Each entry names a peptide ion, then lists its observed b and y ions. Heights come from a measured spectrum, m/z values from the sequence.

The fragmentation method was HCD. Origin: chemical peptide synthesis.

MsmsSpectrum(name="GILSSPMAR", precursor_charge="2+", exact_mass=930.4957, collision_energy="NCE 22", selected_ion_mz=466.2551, MZ=np.array([171.113,175.119,237.628,281.144,284.197,371.229,381.202,458.261,474.249,561.281,648.313,761.397]), intensity=np.array([30,2,1,3,23,8,28,3,38,40,100,72]), label=["b2","y1","y4(2+)","y5(2+)","b3","b4","y7(2+)","b5","y4","y5","y6","y7"])

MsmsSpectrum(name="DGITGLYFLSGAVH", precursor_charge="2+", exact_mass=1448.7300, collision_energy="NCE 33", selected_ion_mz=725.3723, MZ=np.array([156.077,173.056,255.145,286.140,326.182,383.204,387.187,444.209,470.236,557.293,583.320,720.356,730.388,867.425,893.452,1006.536,1063.557,1164.605]), intensity=np.array([100,4,21,25,7,19,24,14,37,10,26,6,37,2,43,8,23,17]), label=["y1","b2","y2","b3","y3","y4","b4","b5","y5","b6","y6","b7","y7","b8","y8","y9","y10","y11"])

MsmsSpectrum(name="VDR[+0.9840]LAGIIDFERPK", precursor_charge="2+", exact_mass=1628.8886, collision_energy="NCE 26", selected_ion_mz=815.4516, MZ=np.array([215.103,244.166,372.188,400.267,485.272,529.309,537.801,556.309,573.319,613.330,629.861,676.378,693.872,708.404,726.414,765.917,791.405,839.499,904.489,954.525,1017.573,1074.594,1145.631,1230.636,1258.715,1386.738]), intensity=np.array([14,25,62,24,27,9,2,14,8,5,19,48,2,68,11,18,52,5,91,7,23,100,97,3,38,12]), label=["b2","y2","b3","y3","b4","y4","y9(2+)","b5","y10(2+)","b6","y11(2+)","y5","b12(2+)","y12(2+)","b7","y13(2+)","y6","b8","y7","b9","y8","y9","y10","b11","y11","b12"])

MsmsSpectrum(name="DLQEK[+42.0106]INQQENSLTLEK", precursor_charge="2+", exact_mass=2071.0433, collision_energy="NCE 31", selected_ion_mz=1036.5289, MZ=np.array([147.113,229.118,276.155,357.177,389.239,486.219,490.287,506.259,603.371,656.325,690.403,769.409,804.446,883.452,933.489,1011.511,1061.547,1139.569,1189.606,1268.612,1303.649,1416.733,1586.838,1715.881]), intensity=np.array([14,26,28,41,30,41,56,4,17,55,23,20,31,4,30,10,29,3,19,9,100,48,15,9]), label=["y1","b2","y2","b3","y3","b4","y4","b8(2+)","y5","b5","y6","b6","y7","b7","y8","b8","y9","b9","y10","b10","y11","y12","y13","y14"])